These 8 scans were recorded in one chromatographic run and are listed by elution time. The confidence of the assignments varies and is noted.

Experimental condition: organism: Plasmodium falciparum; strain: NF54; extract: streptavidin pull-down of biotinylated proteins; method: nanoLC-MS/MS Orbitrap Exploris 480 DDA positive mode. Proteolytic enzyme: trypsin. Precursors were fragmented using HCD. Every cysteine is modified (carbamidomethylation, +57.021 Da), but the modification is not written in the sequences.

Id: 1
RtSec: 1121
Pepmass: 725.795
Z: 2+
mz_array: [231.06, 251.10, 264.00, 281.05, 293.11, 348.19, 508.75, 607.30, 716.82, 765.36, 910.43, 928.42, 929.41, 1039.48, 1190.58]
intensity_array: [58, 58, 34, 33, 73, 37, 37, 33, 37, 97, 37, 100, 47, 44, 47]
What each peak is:
231.06: b2
348.19: y3
765.36: y7
928.42: y8
ID: DDYEYSACVNSK, probability 90%
Bond coverage: 4 of 11
Order not fixed by the main ion series: Y3-E4, S6-V9, N10-K12

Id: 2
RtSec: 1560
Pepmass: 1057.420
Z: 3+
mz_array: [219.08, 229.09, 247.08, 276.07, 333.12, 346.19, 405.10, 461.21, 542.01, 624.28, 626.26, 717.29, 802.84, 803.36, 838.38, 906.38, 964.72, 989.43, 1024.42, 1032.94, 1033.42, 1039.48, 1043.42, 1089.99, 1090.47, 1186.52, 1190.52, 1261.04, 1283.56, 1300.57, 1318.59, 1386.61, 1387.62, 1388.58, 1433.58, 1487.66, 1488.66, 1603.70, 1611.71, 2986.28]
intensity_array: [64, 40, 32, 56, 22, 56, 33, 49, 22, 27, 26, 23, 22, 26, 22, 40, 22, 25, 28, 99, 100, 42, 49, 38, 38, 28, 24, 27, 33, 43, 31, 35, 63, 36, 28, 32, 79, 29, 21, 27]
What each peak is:
219.08: a2
247.08: b2
333.12: SNM internal
717.29: y11 2+
906.38: y7
989.43: y16 2+
1024.42: y17-NH3 2+
1032.94: y17 2+
1043.42: y8
1300.57: y10-H2O
1433.58: y11
1603.70: y13
ID: DMCDENNNISNMEGIDQFHNCNNEQK, probability 90%
Bond coverage: 7 of 25
Order not fixed by the main ion series: D1-M2, C3-I9, N11-E13, G14-I15, D16-F18, N20-K26

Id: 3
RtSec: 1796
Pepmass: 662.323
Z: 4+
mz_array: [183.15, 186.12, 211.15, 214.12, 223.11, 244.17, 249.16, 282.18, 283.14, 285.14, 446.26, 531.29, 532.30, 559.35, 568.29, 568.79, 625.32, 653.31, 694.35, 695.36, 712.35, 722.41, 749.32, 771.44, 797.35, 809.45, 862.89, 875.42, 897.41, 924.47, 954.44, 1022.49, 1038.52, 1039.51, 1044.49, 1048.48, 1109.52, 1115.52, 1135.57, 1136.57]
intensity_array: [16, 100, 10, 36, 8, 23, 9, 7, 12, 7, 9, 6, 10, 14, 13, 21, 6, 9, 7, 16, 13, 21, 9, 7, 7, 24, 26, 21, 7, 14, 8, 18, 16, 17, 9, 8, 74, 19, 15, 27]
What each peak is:
244.17: y2
446.26: y4
559.35: y5
722.41: y6
749.32: b13 2+
797.35: b14-NH3 2+
809.45: y7
862.89: b15 2+
954.44: b17-NH3 2+
1044.49: b18 2+
ID: TTIHSFDDNNNHTINISYLTTPK, probability 90%
Bond coverage: 7 of 22
Order not fixed by the main ion series: T1-T13, I14-N15, P22-K23

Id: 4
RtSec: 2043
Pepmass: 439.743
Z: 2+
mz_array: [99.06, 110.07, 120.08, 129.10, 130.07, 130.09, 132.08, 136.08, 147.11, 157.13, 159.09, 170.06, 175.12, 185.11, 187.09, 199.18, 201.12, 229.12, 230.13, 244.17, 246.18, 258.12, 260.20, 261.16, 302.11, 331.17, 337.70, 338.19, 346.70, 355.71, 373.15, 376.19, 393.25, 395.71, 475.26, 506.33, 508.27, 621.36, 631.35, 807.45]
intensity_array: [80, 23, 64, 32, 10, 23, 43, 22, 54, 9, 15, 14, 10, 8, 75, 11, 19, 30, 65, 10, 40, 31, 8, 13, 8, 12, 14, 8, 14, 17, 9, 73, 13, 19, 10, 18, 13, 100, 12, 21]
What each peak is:
120.08: F immonium
129.10: y1-H2O
130.09: y1-NH3
147.11: y1
159.09: W immonium
201.12: DL-CO internal
229.12: DL internal
230.13: a2
246.18: y2
258.12: b2
261.16: LF internal
302.11: WD internal
373.15: b3
376.19: DLF internal
393.25: y3
395.71: y6-NH3 2+
475.26: DLFV internal
506.33: y4
621.36: y5
807.45: y6
ID: AWDLFVK, probability 99%
Bond coverage: 6 of 6
Order not fixed by the main ion series: none

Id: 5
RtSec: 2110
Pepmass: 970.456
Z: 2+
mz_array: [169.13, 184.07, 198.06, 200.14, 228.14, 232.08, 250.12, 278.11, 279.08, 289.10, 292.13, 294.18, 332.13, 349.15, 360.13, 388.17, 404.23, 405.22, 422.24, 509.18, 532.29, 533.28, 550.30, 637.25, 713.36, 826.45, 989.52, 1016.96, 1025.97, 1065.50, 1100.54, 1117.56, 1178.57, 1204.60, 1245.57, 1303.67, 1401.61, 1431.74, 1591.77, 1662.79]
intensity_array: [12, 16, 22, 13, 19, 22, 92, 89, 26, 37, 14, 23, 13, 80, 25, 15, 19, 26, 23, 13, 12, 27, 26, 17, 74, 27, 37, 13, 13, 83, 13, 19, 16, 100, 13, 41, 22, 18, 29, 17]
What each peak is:
200.14: QV-CO internal
228.14: QV internal
232.08: AC internal
250.12: a2
278.11: b2
289.10: CQ internal
292.13: QY internal
294.18: y2
332.13: b3-NH3
349.15: b3
360.13: ACQ internal
388.17: CQV internal
404.23: y3-H2O
405.22: y3-NH3
422.24: y3
509.18: b4
532.29: y4-H2O
533.28: y4-NH3
550.30: y4
637.25: b5
713.36: y5
826.45: y6
989.52: y7
1100.54: y8-NH3
1117.56: y8
1204.60: y9
1303.67: y10
1431.74: y11
1591.77: y12
1662.79: y13
ID: NYACQVSQYIYQQFK, probability 99%
Bond coverage: 12 of 14
Order not fixed by the main ion series: N1-Y2, F14-K15

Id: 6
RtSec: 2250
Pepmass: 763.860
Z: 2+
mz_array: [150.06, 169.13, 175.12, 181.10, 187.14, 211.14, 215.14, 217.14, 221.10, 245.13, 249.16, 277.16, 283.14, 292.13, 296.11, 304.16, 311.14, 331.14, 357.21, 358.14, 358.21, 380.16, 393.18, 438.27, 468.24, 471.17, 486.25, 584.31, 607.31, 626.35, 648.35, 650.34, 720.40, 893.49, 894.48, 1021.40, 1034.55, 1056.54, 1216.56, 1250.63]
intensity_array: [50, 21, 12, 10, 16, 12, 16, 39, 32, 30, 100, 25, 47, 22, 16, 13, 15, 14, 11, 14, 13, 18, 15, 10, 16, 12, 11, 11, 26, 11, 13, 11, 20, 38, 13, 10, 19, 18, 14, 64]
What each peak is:
283.14: a2
311.14: b2
471.17: b3
1056.54: y8
ID: YFCYPEMLLYK, probability 90%
Bond coverage: 2 of 10
Order not fixed by the main ion series: Y1-F2, Y4-K11

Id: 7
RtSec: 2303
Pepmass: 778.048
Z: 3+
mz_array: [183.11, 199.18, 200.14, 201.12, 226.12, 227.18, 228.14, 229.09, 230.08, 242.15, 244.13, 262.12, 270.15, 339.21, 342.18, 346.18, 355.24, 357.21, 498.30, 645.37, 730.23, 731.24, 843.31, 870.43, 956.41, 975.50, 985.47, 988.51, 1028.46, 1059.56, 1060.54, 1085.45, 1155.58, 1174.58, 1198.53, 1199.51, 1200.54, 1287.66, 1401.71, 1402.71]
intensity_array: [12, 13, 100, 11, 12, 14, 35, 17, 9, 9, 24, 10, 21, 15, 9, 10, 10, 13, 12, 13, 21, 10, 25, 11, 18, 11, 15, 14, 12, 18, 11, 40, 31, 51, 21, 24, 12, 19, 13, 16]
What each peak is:
200.14: a2
228.14: b2
342.18: b3
498.30: y4
645.37: y5
988.51: y8
1028.46: b9-NH3
1059.56: y9
1174.58: y10
1287.66: y11
1401.71: y12
1402.71: y12 13C
ID: NINNVDNFNIDADDIFHLTK, probability 90%
Bond coverage: 9 of 19
Order not fixed by the main ion series: N1-I2, N4-F8, D13-I15, H17-K20

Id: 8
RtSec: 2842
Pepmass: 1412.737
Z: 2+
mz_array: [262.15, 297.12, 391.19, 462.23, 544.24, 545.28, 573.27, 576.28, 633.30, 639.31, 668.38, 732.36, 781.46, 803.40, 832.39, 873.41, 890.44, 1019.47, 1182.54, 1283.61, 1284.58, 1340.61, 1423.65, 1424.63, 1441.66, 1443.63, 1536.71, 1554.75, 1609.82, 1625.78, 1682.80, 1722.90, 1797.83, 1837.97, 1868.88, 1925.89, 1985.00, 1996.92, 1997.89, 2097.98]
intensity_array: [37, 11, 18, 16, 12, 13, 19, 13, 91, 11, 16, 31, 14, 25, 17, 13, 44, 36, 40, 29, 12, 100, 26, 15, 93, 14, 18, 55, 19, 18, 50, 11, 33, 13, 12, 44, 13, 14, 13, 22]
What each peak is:
668.38: y5
781.46: y6
1609.82: y13
1722.90: y14
ID: IIQNAEATFNINEQSEQIIFNIFK, probability 60%; alternatively anything else, probability 40%